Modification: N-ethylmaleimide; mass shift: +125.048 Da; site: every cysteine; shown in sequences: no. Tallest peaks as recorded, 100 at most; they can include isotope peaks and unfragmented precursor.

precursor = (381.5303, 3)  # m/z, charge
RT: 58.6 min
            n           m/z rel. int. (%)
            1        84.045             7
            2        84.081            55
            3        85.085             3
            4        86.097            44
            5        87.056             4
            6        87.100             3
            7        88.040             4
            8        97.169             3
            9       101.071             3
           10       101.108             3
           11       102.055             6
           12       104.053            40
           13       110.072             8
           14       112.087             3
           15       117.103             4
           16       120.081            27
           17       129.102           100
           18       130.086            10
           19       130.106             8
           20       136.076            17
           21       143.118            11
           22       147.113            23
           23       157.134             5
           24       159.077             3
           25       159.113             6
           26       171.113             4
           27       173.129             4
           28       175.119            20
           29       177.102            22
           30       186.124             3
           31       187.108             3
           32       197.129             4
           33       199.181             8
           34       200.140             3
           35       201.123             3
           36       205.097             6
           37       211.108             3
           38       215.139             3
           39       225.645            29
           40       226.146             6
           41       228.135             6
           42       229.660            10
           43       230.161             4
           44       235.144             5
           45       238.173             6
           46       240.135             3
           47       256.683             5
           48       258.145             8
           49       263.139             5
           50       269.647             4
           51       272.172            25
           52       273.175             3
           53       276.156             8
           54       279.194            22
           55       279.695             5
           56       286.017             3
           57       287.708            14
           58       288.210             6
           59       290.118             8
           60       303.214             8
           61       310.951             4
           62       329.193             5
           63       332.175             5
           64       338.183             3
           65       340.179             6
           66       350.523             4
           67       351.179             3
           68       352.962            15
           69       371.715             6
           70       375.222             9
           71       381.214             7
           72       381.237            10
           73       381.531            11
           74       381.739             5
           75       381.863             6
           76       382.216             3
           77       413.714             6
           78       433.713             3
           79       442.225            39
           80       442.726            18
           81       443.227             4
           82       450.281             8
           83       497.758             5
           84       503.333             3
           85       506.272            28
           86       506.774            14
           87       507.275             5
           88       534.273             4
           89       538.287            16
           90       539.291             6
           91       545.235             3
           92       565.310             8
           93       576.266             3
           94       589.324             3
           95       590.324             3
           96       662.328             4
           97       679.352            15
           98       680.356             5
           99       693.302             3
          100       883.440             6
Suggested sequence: MKGFNDFKR
Confidence in the match: 99%
Modified residues: none; Chemical formula: C51H79N15O13S; Calculated monoisotopic mass: 1141.5702 Da; Intensity explained: 40%; Order not shown by the fragments: none
Ions assigned:
m/z 84.081: immonium K-NH3
m/z 85.085: immonium K-NH3 isotope
m/z 87.056: immonium N
m/z 88.040: immonium D
m/z 101.108: immonium K
m/z 104.053: immonium M
m/z 112.087: immonium R-NH3
m/z 120.081: immonium F
m/z 175.119: y1
m/z 225.645: y3²⁺
m/z 226.146: y3²⁺ isotope
m/z 303.214: y2
m/z 340.179: y5²⁺
m/z 381.531: p³⁺
m/z 381.863: p³⁺ isotope
m/z 413.714: y6²⁺
m/z 433.713: y7-NH3²⁺
m/z 442.225: y7²⁺
m/z 442.726: y7²⁺ isotope
m/z 443.227: y7²⁺ 2nd isotope
m/z 450.281: y3
m/z 497.758: y8-NH3²⁺
m/z 506.272: y8²⁺
m/z 506.774: y8²⁺ isotope
m/z 507.275: y8²⁺ 2nd isotope
m/z 565.310: y4
m/z 662.328: y5-NH3
m/z 679.352: y5
m/z 680.356: y5 isotope
m/z 693.302: b6
m/z 883.440: y7

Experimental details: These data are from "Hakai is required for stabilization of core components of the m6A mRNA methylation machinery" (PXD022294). organism=Drosophila melanogaster. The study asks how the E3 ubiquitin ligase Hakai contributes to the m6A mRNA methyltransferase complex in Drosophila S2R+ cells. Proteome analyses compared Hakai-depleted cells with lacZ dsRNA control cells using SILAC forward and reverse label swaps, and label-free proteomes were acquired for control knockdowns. Sample details: strain: S2R+; material: cells; genotype: control knockdown (lacZ dsRNA). The protein sample was treated with trypsin for digestion. The mass spectrometer used was Q Exactive Plus, with HCD as the fragmentation method.